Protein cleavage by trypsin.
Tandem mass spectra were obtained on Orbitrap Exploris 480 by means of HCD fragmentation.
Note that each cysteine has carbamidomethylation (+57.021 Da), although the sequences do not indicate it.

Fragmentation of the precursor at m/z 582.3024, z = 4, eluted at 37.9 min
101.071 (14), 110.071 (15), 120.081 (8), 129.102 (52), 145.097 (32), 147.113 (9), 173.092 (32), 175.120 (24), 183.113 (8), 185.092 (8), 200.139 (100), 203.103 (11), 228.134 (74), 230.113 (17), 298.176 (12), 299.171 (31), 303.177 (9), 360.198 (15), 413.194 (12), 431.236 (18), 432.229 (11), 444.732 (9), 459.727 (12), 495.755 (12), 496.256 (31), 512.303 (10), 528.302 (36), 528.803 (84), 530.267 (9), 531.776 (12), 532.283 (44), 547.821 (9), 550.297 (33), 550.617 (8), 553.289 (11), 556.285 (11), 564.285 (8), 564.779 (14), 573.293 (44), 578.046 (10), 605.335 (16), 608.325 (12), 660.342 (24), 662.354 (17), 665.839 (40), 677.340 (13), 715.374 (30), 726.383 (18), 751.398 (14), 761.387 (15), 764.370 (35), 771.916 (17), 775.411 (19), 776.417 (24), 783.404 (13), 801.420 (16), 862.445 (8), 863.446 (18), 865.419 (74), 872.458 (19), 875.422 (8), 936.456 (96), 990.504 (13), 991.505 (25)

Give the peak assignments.
mz,ion
175.120,y1 +R
303.177,y2 +Q
360.198,y3 +G
431.236,y4 +A
532.283,y5 +T
660.342,y6 +Q
761.387,y7 +T
875.422,y8 +N
512.303,b10++
547.821,b11++ +A
605.335,b12++ +D
662.354,b13++ +N
726.383,b14++ +Q
783.404,b15++ +N
556.285,b16+++ +T
578.046,precursor-NH3++++
101.071,imm Q

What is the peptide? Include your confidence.
KLTAAN[Deamidated]GRPIADNQNTQTAGQR (prob. 85%)

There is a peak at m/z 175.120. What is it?
m/z: 175.120 | Ion: y1 | Description: the last residue (R), charge 1+